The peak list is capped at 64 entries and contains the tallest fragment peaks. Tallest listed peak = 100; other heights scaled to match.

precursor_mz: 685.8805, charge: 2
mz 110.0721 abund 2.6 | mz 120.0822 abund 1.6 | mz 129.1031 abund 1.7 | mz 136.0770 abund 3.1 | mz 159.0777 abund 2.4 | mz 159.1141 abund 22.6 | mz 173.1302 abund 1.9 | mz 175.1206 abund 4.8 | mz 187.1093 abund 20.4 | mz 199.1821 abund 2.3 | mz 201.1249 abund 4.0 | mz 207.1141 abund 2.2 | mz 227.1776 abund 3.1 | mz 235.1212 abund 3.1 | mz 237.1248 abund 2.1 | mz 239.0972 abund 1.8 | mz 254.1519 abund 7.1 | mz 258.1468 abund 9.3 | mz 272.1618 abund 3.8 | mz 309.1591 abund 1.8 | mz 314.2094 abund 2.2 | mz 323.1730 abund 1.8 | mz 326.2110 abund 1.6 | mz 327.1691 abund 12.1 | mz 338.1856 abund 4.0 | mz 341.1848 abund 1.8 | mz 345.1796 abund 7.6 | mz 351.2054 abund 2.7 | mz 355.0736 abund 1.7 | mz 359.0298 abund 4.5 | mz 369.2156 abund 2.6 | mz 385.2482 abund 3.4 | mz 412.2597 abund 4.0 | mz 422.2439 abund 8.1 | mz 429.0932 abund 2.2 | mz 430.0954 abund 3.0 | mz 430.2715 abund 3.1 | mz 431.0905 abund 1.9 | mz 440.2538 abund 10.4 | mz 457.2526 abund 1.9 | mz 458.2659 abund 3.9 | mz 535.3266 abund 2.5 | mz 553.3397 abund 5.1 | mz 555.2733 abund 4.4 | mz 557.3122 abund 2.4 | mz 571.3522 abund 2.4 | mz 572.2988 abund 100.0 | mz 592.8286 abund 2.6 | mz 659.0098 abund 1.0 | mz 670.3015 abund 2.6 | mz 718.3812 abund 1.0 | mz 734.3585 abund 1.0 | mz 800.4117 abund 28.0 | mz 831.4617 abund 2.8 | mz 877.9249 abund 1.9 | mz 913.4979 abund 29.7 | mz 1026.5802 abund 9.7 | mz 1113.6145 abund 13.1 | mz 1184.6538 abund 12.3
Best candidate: SVASLLLDPHYR - very high
Mods: none | Monoisotopic mass: 1369.7354 Da | Precursor error: +8.1 ppm | Bond coverage: 8 of 11 | From protein: Phosphatidylinositol-3-phosphate phosphatase MTMR7 (MTMR7, Q9Y216) | Protein's organism: Homo sapiens
Assigned peaks: immonium H 110.0721, immonium Y 136.0770, int(AS) 159.0777, a2 159.1141, int(SL-28) 173.1302, y1 175.1206, b2 187.1093, int(LL-28) 199.1821, int(SL) 201.1249, int(LL) 227.1776, int(PH) 235.1212, int(ASL-18) 254.1519, b3 258.1468, int(ASL) 272.1618, int(SLL) 314.2094, b4-18 327.1691, y2 338.1856, b4 345.1796, int(ASLL) 385.2482, a5 430.2715, b5-18 440.2538, y7(2+) 457.2526, b5 458.2659, b6-18 553.3397, y4-17 555.2733, y9(2+) 557.3122, b6 571.3522, y4 572.2988, y10(2+) 592.8286, y5-17 670.3015, y6 800.4117, y7 913.4979, y8 1026.5802, y9 1113.6145, y10 1184.6538

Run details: The specimen is from Homo sapiens. These are HCD spectra.